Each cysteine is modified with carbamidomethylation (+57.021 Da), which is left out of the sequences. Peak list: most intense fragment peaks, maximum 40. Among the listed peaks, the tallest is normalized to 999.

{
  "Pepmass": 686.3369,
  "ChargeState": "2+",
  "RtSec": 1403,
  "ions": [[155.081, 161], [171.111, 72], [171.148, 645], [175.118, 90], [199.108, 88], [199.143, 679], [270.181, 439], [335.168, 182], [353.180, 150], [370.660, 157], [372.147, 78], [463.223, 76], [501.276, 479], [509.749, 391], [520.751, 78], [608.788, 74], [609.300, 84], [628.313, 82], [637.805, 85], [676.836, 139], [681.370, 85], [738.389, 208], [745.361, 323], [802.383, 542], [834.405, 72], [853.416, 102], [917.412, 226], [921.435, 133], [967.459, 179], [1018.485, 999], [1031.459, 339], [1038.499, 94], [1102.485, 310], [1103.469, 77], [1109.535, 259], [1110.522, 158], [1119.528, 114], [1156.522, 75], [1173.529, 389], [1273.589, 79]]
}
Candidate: VVAANDGPM[Oxidation]PQTR
Certainty: near certain, 99%
Other candidates: none
PTMs: oxidation on M9
Theoretical neutral mass: 1370.6612 Da
Protein match: Elongation factor Tu, mitochondrial (TUFM, P49411)
Protein positions: 153-165
Protein's organism: Homo sapiens
Neutral mass: 1370.659 Da
Residues whose order the peaks leave open: P8-M9, P10-T12
Annotated peaks:
155.081	int GP
171.111	int VA
171.148	a2
175.118	y1
199.143	b2
270.181	b3
501.276	y4
609.300	b7-18
681.370	y6-64
738.389	y7-64
745.361	y6
802.383	y7
853.416	y8-64
917.412	y8
967.459	y9-64
1031.459	y9
1038.499	y10-64
1102.485	y10
1109.535	y11-64
1173.529	y11

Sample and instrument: In terms of species, the sample is from Homo sapiens. Spectra were acquired by HCD fragmentation.